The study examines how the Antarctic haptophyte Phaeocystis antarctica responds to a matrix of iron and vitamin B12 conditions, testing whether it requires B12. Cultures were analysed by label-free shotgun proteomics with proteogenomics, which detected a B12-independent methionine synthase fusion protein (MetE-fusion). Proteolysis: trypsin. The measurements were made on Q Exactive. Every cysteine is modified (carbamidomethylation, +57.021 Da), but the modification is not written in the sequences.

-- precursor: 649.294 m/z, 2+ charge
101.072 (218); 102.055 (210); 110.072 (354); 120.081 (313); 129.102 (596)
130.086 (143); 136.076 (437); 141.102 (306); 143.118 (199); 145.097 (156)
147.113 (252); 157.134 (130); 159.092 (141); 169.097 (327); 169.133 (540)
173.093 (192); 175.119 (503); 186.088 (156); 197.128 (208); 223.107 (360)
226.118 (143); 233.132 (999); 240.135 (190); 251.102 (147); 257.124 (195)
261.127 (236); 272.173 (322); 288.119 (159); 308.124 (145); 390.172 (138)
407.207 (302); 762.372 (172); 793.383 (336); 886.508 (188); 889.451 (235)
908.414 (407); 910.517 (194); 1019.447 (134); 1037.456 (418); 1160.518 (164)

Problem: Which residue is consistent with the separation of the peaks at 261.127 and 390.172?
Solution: A residue mass of 129.043, that of glutamate (E), matches the observed gap of 129.045.

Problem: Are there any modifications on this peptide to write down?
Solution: Yes. The peptide carries the following: oxidation on M1.

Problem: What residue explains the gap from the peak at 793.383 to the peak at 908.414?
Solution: gap=115.031; residue=aspartate (D); residue mass=115.027

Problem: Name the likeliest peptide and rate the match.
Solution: {"M(+15.99)IEDGTLDTMR": 0.99}

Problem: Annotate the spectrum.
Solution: 233.132 a2; 175.119 y1; 1037.456 y9; 908.414 y8; 793.383 y7; 407.207 y3; 261.127 b2; 102.055 E immonium; 197.128 b2-CH4SO; 390.172 b3; 1019.447 y9-H2O

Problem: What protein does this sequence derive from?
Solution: Xylose isomerase (PANT1444_LOCUS14237, A0A7S0HR57), residues 147 to 157.

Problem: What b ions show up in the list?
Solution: b2 and b3.

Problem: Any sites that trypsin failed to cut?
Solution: Count: 0.

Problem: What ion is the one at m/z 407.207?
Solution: Assignment for m/z 407.207: y3, i.e. the last 3 residues (TMR), charge 1+.